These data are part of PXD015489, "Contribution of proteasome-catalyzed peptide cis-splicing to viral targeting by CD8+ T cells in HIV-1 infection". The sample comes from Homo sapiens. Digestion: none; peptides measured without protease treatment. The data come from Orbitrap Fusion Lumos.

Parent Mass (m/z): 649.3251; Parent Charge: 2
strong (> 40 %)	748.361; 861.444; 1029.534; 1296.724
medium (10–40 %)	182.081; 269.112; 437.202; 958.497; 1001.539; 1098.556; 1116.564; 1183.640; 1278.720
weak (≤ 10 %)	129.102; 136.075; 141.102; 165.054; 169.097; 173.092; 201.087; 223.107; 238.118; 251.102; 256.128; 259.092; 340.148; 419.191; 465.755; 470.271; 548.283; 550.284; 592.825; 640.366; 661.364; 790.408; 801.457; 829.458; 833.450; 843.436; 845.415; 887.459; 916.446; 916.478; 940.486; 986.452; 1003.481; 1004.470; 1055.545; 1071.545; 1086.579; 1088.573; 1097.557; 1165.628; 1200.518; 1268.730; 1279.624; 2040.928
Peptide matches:
- AELRYDLPASY - 99%
Formula: C59H88N14O19
Source protein: rRNA N(6)-adenosine-methyltransferase METTL5 (METTL5, Q9NRN9)
Protein positions: 180-190
Taxon: Homo sapiens
Order not fixed by the main ion series: A1-E2, L3-R4, Y5-D6
Assignments: 136.08 Y immonium, 141.10 internal-PA-CO, 169.10 internal-PA, 173.09 a2, 182.08 y1, 201.09 b2, 238.12 internal-PAS-H2O, 251.10 y2-H2O, 256.13 internal-PAS, 269.11 y2, 340.15 y3, 419.19 y4-H2O, 437.20 y4, 470.27 b4, 548.28 internal-LRYD, 550.28 y5, 748.36 b6, 833.45 a7, 843.44 b7-H2O, 861.44 b7, 940.49 b8-H2O, 958.50 b8, 1001.54 a9, 1029.53 b9, 1088.57 a10, 1097.56 y9, 1098.56 b10-H2O, 1116.56 b10